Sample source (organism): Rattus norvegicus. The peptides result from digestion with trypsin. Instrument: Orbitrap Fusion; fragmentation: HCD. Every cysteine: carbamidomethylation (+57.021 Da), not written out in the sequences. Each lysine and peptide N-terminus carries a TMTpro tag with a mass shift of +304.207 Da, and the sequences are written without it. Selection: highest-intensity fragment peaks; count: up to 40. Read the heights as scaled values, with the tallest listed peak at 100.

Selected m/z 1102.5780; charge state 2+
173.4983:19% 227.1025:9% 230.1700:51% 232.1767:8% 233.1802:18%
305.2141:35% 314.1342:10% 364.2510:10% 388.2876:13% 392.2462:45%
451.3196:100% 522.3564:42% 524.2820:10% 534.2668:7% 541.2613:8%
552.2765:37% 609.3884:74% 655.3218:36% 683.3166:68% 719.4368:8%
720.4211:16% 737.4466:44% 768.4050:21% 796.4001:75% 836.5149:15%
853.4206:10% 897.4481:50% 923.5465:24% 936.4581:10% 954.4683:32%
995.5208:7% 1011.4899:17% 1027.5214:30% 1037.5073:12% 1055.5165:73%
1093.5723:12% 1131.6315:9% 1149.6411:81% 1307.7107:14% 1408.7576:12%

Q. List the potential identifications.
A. SCMLTGTPESVQSAK
Conf.: confident

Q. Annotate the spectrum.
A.
451.3196,y1
1149.6411,y8
796.4001,b4
609.3884,y3
1055.5165,b7
683.3166,b3
897.4481,b5
392.2462,b1
737.4466,y4
522.3564,y2
552.2765,b2
655.3218,a3
305.2141,whole tag
954.4683,b6
1027.5214,a7
923.5465,y6
768.4050,a4
720.4211,y4-NH3
836.5149,y5
1307.7107,y10
1037.5073,b7-H2O
1093.5723,prec-H2O^2+
1408.7576,y11
524.2820,a2
364.2510,a1
936.4581,b6-H2O
314.1342,internal PES
1131.6315,y8-H2O
227.1025,internal PE
541.2613,internal PESVQ
719.4368,y4-H2O
534.2668,b2-H2O

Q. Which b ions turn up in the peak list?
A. b1, b2, b3, b4, b5, b6 and b7.